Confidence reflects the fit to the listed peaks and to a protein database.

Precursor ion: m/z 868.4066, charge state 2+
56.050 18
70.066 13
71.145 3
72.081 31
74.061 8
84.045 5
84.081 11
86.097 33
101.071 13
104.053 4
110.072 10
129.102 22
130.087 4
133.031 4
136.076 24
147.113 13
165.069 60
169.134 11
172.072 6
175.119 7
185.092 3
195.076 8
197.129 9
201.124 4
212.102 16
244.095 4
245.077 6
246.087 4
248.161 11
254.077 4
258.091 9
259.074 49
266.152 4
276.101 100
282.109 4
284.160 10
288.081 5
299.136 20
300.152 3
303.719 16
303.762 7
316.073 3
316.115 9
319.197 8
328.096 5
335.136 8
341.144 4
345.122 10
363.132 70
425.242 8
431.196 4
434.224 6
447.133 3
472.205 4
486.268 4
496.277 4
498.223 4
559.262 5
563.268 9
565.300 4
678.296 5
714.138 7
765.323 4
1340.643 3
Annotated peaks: 276.101 is b2, 363.132 is b3, 259.074 is b2-17, 86.097 is imm. L/I, 72.081 is imm. V, 129.102 is y1-18, 299.136 is b3-64, 212.102 is b2-64, 147.113 is y1, 70.066 is imm. P, 101.071 is imm. Q, 84.081 is imm. K-17, 169.134 is internal-PV-28, 248.161 is y2, 284.160 is internal-SPV, 345.122 is b3-18, 258.091 is b2-18, 197.129 is internal-PV, 316.115 is internal-EDA, 563.268 is y5, 335.136 is a3, 74.061 is imm. T, 319.197 is y3, 245.077 is internal-DE, 434.224 is y4, 678.296 is y6, 84.045 is imm. E-18, 130.087 is y1-17, 104.053 is imm. M, 765.323 is y7, 201.124 is internal-LS, 431.196 is y8-17^2+, 496.277 is internal-PVLDA, 447.133 is internal-SDED, 185.092 is internal-SP
Suggested sequence: M[Oxidation]QSPVLDALSDEDATK
Match probability: 99%
Chemical formula: C71H118N18O30S
Calculated monoisotopic mass: 1734.7982 Da
Explained intensity: 69%
Bonds covered: 9 of 15
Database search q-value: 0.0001
Species: Fructobacillus tropaeoli
Neutral mass: 1734.799 Da

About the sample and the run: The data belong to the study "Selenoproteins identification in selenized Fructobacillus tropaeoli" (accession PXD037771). The analysed material came from Fructobacillus tropaeoli. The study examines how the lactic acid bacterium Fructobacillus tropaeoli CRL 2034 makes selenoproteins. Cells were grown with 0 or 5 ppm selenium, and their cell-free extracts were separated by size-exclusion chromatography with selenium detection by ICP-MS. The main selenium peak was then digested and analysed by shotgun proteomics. Experimental condition: strain: CRL 2034; material: cell-free extract; medium: MRSf; time: 24 h growth; extract: size-exclusion chromatography selenium peak fraction, trypsin digest. Protease: trypsin. Spectra from Q Exactive HF, fragmentation method HCD.